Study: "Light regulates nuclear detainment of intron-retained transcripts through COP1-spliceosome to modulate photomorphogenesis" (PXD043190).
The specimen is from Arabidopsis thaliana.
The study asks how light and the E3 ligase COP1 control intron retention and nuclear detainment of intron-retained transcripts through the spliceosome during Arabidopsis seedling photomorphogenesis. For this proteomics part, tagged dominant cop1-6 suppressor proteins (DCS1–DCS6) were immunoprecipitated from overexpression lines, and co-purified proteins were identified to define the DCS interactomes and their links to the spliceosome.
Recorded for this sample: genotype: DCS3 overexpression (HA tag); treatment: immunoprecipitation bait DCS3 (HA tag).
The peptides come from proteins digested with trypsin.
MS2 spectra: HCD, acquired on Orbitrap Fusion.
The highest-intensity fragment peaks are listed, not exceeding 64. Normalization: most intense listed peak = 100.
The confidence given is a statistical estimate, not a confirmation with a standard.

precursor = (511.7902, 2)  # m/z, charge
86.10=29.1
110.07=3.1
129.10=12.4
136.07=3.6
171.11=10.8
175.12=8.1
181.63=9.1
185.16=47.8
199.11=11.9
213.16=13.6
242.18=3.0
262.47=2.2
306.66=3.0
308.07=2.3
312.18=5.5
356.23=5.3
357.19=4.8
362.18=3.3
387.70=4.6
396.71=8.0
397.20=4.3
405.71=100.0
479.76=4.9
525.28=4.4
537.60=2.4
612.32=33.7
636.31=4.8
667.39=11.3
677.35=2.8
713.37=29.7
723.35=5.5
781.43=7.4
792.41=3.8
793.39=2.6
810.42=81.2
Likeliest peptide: IVPTSNVHR
Probability correct: 99%
PTMs: none; Chemical formula: C44H75N15O13; Monoisotopic mass: 1021.5669 Da; Error: -1.0 ppm; Matched intensity: 83%; Cleavages seen: 6 of 8; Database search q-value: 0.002; Precursor neutral mass: 1021.566 Da; Order taken from the database: I1-V2, N6-V7
Assigned peaks: 86.10 imm. L/I, 110.07 imm. H, 171.11 int(PT-CO), 175.12 y1, 185.16 a2, 199.11 int(PT), 213.16 b2, 306.66 y5(2+), 312.18 y2, 357.19 y6(2+), 396.71 y7-H2O(2+), 405.71 y7(2+), 525.28 y4, 612.32 y5, 636.31 int(PTSNVH), 713.37 y6, 792.41 y7-H2O, 793.39 y7-NH3, 810.42 y7